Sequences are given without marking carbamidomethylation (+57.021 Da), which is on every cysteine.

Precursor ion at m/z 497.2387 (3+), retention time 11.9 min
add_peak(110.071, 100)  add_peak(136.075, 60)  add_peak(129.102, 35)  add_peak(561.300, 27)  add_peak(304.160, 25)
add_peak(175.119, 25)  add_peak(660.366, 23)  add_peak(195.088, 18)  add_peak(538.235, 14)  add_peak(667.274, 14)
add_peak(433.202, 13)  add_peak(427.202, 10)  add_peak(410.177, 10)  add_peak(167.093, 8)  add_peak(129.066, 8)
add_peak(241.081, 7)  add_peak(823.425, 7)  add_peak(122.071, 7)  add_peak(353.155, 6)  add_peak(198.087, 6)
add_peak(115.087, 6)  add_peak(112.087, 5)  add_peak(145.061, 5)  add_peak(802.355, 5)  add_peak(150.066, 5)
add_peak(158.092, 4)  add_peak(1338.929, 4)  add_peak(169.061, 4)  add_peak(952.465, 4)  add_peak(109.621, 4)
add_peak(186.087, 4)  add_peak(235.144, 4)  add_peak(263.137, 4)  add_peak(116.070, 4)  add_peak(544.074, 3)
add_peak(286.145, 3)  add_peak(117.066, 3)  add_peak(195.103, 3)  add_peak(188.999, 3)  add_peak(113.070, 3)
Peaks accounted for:
110.07 → imm(H)
112.09 → imm(R-NH3)
117.07 → GS-CO internal
129.07 → AG internal
136.08 → imm(Y)
145.06 → GS internal
158.09 → y1-NH3
167.09 → a2
175.12 → y1
186.09 → GQ internal
195.09 → b2
235.14 → YV-CO internal
263.14 → YV internal
304.16 → y2
353.16 → b4
410.18 → b5
433.20 → y3
538.24 → b6
561.30 → y4
660.37 → y5
667.27 → b7
823.43 → y6
952.47 → y7
Best match: HGSAGQEYVKEER (0.99)
Modifications: none
Mass error: -1.0 ppm
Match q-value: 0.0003
Observed mass: 1488.694 Da
Order not fixed by the main ion series: H1-G2, S3-A4

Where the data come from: Digestion enzyme: trypsin. Note that fragmentation was by HCD.